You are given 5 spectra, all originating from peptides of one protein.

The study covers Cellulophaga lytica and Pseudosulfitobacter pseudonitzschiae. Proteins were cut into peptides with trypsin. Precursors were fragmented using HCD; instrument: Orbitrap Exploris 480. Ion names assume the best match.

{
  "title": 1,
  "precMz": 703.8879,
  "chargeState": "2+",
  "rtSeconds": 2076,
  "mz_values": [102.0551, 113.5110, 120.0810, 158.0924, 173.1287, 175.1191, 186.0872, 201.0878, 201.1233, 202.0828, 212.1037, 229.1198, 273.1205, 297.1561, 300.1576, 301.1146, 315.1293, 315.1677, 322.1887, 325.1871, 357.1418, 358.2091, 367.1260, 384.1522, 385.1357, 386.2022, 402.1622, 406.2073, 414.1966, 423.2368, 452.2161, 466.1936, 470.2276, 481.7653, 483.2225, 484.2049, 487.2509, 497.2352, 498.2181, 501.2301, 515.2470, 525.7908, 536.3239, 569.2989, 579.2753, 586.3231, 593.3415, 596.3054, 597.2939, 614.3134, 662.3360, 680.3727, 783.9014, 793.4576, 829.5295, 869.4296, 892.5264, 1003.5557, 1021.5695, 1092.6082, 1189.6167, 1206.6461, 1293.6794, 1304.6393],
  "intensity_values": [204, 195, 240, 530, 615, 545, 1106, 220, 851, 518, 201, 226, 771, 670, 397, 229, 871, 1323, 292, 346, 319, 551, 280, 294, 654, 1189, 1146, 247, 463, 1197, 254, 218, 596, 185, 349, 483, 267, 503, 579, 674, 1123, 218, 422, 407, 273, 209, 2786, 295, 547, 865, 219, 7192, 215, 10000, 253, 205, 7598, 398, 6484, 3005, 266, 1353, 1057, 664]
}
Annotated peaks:
175.1191 y(1) +R
322.1887 y(2) +F
423.2368 y(3) +T
536.3239 y(4) +I
593.3415 y(5) +G
680.3727 y(6) +S
793.4576 y(7) +L
892.5264 y(8) +V
1021.5695 y(9) +E
1092.6082 y(10) +A
1206.6461 y(11) +N
1293.6794 y(12) +S
201.1233 b(2) +LS
315.1677 b(3) +N
386.2022 b(4) +A
515.2470 b(5) +E
614.3134 b(6) +V
158.0924 y(1)-NH3
406.2073 y(3)-NH3
1003.5557 y(9)-H2O
1189.6167 y(11)-NH3
297.1561 b(3)-H2O
497.2352 b(5)-H2O
498.2181 b(5)-NH3
596.3054 b(6)-H2O
597.2939 b(6)-NH3
173.1287 a(2)
358.2091 a(4)
487.2509 a(5)
586.3231 a(6)
186.0872 internal NA
201.0878 internal AE
202.0828 internal SN
229.1198 internal EV
273.1205 internal SNA
300.1576 internal AEV
315.1293 internal NAE
402.1622 internal SNAE
414.1966 internal NAEV
102.0551 immonium E
120.0810 immonium F
Plausible peptides:
1. LSNAEVLSGITFR	99%

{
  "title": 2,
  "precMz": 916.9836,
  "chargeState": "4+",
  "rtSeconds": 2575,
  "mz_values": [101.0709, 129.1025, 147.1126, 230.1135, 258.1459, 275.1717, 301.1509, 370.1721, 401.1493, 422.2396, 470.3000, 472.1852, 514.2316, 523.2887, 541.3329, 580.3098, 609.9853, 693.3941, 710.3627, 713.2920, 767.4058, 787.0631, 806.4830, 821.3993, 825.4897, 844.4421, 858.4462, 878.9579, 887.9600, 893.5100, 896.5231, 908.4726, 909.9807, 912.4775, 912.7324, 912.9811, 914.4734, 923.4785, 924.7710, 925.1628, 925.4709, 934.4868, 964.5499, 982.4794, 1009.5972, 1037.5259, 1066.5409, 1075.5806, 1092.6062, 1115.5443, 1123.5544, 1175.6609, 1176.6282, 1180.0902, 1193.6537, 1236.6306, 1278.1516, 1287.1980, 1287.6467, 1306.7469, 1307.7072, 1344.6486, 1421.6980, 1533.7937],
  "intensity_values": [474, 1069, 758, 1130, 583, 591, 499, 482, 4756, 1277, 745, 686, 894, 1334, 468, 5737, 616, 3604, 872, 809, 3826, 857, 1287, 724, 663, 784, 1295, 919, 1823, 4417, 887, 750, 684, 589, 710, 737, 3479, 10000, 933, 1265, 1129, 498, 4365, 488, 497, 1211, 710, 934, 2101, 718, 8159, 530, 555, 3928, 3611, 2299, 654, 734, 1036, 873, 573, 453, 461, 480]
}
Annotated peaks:
147.1126 y(1) +K
275.1717 y(2) +Q
422.2396 y(3) +F
523.2887 y(4) +T
580.3098 y(5) +G
693.3941 y(6) +L
806.4830 y(7) +I
893.5100 y(8) +S
964.5499 y(9) +A
1092.6062 y(10) +Q
1193.6537 y(11) +T
1306.7469 y(12) +L
470.3000 b(4)
541.3329 b(5) +A
825.4897 b(9)
896.5231 b(10) +A
1009.5972 b(11) +I
1533.7937 b(16)
767.4058 b(16)^2
844.4421 b(18)^2 +PG
887.9600 b(19)^2 +S
923.4785 b(20)^2 +A
1037.5259 b(22)^2 +PM
1123.5544 b(24)^2 +GD
1180.0902 b(25)^2 +L
787.0631 b(25)^3
1236.6306 b(26)^2 +L
858.4462 b(27)^3 +T
129.1025 y(1)-H2O
258.1459 y(2)-NH3
1075.5806 y(10)-NH3
1176.6282 y(11)-NH3
878.9579 b(19)-H2O^2
914.4734 b(20)-H2O^2
1278.1516 b(27)-H2O^2
1421.6980 b(30)-NH3^2
912.4775 parent-H2O^4
912.7324 parent-NH3^4
230.1135 internal TQ
301.1509 internal TQA
401.1493 internal PMGD
514.2316 internal PMGDL
101.0709 immonium Q
912.9811 parent-NH3^4 isotope
Plausible peptides:
1. KLLDAGGAVAIASDHNPGSAPMGDLLTQASILGTFQK	99%

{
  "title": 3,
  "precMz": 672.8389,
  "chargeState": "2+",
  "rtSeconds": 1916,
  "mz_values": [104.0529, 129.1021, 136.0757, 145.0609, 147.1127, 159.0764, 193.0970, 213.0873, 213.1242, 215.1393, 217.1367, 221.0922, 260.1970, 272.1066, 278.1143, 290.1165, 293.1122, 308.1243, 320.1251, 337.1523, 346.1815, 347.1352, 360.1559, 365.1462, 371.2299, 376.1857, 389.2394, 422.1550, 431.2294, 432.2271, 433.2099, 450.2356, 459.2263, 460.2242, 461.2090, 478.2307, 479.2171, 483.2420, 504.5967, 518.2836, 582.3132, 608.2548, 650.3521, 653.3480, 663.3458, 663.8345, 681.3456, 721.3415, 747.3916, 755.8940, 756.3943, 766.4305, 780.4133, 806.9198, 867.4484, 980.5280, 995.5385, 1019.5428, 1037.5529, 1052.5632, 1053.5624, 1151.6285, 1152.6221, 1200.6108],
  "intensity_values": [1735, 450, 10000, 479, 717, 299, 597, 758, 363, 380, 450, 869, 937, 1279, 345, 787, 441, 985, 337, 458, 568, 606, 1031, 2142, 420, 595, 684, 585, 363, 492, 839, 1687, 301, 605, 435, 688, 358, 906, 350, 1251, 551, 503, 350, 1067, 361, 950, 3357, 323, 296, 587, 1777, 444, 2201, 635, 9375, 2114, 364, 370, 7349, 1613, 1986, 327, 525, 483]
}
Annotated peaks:
147.1127 y(1) +K
260.1970 y(2) +L
389.2394 y(3) +E
518.2836 y(4) +E
681.3456 y(5) +Y
780.4133 y(6) +V
867.4484 y(7) +S
980.5280 y(8) +L
1037.5529 y(9) +G
1200.6108 y(10) +Y
145.0609 b(2) +SG
308.1243 b(3) +Y
365.1462 b(4) +G
478.2307 b(5) +L
129.1021 y(1)-H2O
371.2299 y(3)-H2O
1019.5428 y(9)-H2O
290.1165 b(3)-H2O
347.1352 b(4)-H2O
460.2242 b(5)-H2O
337.1523 a(4)
450.2356 a(5)
663.8345 parent-H2O^2
193.0970 internal GY-CO
221.0922 internal GY
278.1143 internal GYG
293.1122 internal YE
422.1550 internal YEE
479.2171 internal SVYE
136.0757 immonium Y
Plausible peptides:
1. SGYGLSVYEELK	99%
Another precursor seems to contribute: ASMITPDFVGQTIAVHNGR (3+, m/z 672.01): b(2) 159.0764, y(3) 346.1815, y(4) 483.2420, y(5) 582.3132, y(6) 653.3480, y(7) 766.4305, y(9) 995.5385, y(10) 1052.5632, y(11) 1151.6285

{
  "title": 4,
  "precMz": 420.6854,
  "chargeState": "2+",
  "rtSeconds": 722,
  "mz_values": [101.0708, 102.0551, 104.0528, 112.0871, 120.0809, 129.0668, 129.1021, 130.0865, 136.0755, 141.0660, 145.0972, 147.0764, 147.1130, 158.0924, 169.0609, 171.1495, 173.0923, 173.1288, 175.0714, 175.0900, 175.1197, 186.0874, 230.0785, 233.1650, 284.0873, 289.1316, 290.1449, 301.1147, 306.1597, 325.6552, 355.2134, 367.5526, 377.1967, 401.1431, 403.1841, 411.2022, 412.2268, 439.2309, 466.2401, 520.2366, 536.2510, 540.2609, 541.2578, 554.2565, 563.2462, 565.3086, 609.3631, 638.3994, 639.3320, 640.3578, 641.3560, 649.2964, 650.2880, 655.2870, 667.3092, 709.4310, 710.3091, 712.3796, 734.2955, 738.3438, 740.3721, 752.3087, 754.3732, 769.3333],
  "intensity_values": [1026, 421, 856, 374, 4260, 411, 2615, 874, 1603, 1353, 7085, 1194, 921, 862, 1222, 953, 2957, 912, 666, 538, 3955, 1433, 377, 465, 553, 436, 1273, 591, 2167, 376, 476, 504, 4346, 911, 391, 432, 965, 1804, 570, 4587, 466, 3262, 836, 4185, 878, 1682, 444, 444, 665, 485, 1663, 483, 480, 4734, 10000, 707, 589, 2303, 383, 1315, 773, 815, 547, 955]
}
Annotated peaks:
175.1197 y(1) +R
306.1597 y(2) +M
377.1967 y(3) +A
540.2609 y(4) +Y
655.2870 y(5) +D
769.3333 y(6) +N
186.0874 b(2) +AN
301.1147 b(3) +D
289.1316 y(2)-NH3
752.3087 y(6)-NH3
169.0609 b(2)-NH3
284.0873 b(3)-NH3
158.0924 a(2)
104.0528 immonium M
112.0871 immonium R-NH3
136.0755 immonium Y
Plausible peptides:
1. ANDYAMR	90%
Another precursor seems to contribute: SSIDTYR (2+, m/z 421.21): b(2) 175.0714, b(4) 403.1841, y(3) 439.2309, y(4) 554.2565, y(6) 754.3732

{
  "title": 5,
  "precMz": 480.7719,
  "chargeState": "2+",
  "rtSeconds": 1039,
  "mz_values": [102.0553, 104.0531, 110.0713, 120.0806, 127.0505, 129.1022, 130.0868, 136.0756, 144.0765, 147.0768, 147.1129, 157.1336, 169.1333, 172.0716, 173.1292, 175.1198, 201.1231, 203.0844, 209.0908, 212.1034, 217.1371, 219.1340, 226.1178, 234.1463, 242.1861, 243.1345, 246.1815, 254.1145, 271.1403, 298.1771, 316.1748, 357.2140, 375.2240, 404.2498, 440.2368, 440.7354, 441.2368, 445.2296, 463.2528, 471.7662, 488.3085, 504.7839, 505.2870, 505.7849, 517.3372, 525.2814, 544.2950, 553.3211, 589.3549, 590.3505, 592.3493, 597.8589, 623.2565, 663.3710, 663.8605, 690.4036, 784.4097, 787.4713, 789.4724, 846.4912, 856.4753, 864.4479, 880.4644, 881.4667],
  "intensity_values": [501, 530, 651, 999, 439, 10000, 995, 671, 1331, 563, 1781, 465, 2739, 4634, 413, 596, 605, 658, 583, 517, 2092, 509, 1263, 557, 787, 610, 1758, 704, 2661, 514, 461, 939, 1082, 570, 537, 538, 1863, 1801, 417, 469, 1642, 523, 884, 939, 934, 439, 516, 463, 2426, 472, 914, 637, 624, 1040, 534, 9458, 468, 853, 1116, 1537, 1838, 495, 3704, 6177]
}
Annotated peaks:
147.1129 y(1) +K
246.1815 y(2) +V
375.2240 y(3) +E
488.3085 y(4) +I
589.3549 y(5) +T
690.4036 y(6) +T
789.4724 y(7) +V
846.4912 y(8) +G
172.0716 b(2) +NG
271.1403 b(3) +V
129.1022 y(1)-H2O
130.0868 y(1)-NH3
357.2140 y(3)-H2O
254.1145 b(3)-NH3
144.0765 a(2)
471.7662 parent-H2O^2
445.2296 internal TTIE
102.0553 immonium E
Plausible peptides:
1. NGVTTIEVK	99%

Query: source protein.
Imidazolonepropionase (Celly_0854, F0RCZ9, Cellulophaga lytica).

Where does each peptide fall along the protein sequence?
ANDYAMR (98-104), NGVTTIEVK (149-157), SGYGLSVYEELK (158-169), KLLDAGGAVAIASDHNPGSAPMGDLLTQASILGTFQK (318-354), LSNAEVLSGITFR (355-367).

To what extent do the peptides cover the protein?
78/419 residues (19%).